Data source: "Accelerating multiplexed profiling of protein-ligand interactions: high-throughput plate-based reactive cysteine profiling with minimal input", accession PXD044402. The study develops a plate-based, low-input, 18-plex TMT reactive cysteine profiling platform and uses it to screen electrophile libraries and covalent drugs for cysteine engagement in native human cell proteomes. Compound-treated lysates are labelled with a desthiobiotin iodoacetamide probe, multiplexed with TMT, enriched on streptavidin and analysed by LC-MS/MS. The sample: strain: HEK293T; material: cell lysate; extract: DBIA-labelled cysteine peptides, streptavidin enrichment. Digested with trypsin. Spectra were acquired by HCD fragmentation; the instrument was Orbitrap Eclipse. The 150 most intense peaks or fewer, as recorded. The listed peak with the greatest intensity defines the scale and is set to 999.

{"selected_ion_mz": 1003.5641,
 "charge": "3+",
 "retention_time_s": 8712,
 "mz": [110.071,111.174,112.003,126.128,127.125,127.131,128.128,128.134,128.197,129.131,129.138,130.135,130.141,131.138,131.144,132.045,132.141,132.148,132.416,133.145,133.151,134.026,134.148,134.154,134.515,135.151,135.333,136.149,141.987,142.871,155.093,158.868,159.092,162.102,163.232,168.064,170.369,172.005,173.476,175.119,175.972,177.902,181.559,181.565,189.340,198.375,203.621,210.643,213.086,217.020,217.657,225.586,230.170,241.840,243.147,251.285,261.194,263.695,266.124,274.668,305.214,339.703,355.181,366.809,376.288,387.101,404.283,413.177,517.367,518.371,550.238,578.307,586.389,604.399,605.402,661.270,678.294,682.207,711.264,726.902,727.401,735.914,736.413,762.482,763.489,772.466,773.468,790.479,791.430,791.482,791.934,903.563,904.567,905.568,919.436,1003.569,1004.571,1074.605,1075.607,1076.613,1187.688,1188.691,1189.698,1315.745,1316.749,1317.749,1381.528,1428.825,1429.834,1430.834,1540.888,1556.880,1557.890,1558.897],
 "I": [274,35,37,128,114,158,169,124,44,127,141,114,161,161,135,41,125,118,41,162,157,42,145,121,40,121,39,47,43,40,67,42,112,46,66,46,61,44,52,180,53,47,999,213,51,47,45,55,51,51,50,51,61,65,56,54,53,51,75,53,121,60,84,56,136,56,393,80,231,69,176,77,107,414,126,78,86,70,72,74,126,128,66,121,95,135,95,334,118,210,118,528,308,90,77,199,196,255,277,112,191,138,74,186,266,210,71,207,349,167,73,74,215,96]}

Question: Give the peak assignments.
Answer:
175.119: y1 +R
578.307: y5
1074.605: y11
1187.688: y12 +L
1428.825: y14 +LQ
1556.880: y15 +Q
404.283: b1 +[TMTpro]-V
517.367: b2 +L
604.399: b3 +S
790.479: b4 +W
903.563: b5 +I
1315.745: b9
726.902: b10(2+) +H
586.389: b3-H2O
772.466: b4-H2O
376.288: a1
762.482: a4
1003.569: precursor(3+)
266.124: internal HQ
413.177: internal PSNN
550.238: internal PSNNH
678.294: internal PSNNHQ
110.071: imm. H
159.092: imm. W
305.214: tag ion
126.128: reporter ion
127.125: reporter ion
127.131: reporter ion
128.128: reporter ion
128.134: reporter ion
129.131: reporter ion
129.138: reporter ion
130.135: reporter ion
130.141: reporter ion
131.138: reporter ion
131.144: reporter ion
132.141: reporter ion
132.148: reporter ion
133.145: reporter ion
133.151: reporter ion
134.148: reporter ion
134.154: reporter ion
135.151: reporter ion
518.371: b2+i
605.402: b3+i
727.401: b10(2+)+i
763.489: a4+i
773.468: b4-H2O+i
791.482: b4+i
904.567: b5+i
905.568: b5+2i
1075.607: y11+i
1076.613: y11+2i
1188.691: y12+i
1189.698: y12+2i
1316.749: b9+i
1317.749: b9+2i
1429.834: y14+i
1430.834: y14+2i

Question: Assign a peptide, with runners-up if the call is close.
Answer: [TMTpro]-VLSWIPSNNHQLQLAGALAIANFAR
Match confidence: 99%

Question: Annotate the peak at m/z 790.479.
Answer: m/z 790.479 is identified as b4, representing the first 4 residues (VLSW), charge 1+.